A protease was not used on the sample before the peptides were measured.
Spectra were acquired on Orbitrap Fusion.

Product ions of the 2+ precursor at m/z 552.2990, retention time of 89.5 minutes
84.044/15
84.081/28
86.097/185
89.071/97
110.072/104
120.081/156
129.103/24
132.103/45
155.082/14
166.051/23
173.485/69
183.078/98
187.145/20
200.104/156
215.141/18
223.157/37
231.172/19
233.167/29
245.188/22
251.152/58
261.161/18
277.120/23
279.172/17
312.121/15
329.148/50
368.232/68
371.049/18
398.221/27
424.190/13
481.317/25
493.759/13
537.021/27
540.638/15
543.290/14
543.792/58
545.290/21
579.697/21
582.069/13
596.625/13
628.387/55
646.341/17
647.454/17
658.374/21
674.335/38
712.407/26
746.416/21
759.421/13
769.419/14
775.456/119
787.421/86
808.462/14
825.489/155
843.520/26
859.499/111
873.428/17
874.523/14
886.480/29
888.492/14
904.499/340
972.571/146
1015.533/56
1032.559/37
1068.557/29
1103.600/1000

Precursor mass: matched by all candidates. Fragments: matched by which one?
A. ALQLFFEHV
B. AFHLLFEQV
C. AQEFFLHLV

Answer: C (AQEFFLHLV). Per candidate, the matched b and y ions number 2 for A, 2 for B and 11 for C.

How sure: high, 99%
Labelled peaks: 1103.60: precursor, 904.50: y(7), 86.10: imm L/I, 120.08: imm F, 200.10: b(2), 775.46: y(6), 110.07: imm H, 183.08: b(2)-NH3, 368.23: y(3), 543.79: precursor-NH3(2+), 1015.53: y(8)-NH3, 628.39: y(5), 329.15: b(3), 1032.56: y(8), 398.22: internal-FLH, 481.32: y(4), 545.29: internal-FFLH, 231.17: y(2), 873.43: b(7), 312.12: b(3)-NH3, 84.04: imm E-H2O, 493.76: b(8)(2+), 424.19: internal-EFF